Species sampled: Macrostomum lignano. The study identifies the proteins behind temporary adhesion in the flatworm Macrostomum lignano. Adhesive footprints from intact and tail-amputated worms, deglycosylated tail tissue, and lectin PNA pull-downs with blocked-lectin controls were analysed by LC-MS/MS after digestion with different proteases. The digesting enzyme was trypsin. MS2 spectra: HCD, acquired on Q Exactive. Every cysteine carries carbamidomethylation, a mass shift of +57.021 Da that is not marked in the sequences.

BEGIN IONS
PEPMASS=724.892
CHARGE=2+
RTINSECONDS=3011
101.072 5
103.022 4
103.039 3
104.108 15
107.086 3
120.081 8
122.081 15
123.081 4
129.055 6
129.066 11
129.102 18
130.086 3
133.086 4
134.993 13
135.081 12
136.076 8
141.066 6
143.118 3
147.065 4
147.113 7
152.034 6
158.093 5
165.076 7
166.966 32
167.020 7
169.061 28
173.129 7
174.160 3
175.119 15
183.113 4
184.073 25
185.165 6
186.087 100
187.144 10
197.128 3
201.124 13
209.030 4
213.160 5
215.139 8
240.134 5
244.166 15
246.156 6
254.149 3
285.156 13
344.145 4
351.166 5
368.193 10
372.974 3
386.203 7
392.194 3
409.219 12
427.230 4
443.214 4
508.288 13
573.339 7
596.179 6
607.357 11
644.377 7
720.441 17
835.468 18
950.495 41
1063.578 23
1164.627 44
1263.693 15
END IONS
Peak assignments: 175.12 -> y1, 246.16 -> y2, 409.22 -> y3, 508.29 -> y4, 607.36 -> y5, 720.44 -> y6, 835.47 -> y7, 950.50 -> y8, 1063.58 -> y9, 1164.63 -> y10, 1263.69 -> y11, 186.09 -> b2, 285.16 -> b3, 386.20 -> b4, 392.19 -> y3-17, 169.06 -> b2-17, 368.19 -> b4-18, 158.09 -> a2, 173.13 -> internal VT-28, 183.11 -> internal VT-18, 185.17 -> internal LV-28, 187.14 -> internal TI-28, 197.13 -> internal TI-18, 201.12 -> internal VT, 213.16 -> internal LV, 215.14 -> internal TI, 344.15 -> internal IDD, 443.21 -> internal DDLV, 101.07 -> immonium Q, 136.08 -> immonium Y
Top candidate: GQVTIDDLVVYAR
Estimated probability: 99%
Elemental formula: C64H105N17O21; Monoisotopic mass: 1447.7671 Da; Share of listed intensity explained: 62%; Cleavages seen: 11 of 12; From protein: EF-hand domain-containing protein (A0A1I8GCD0); Neutral mass: 1447.769 Da; Residues the ladder does not order: G1-Q2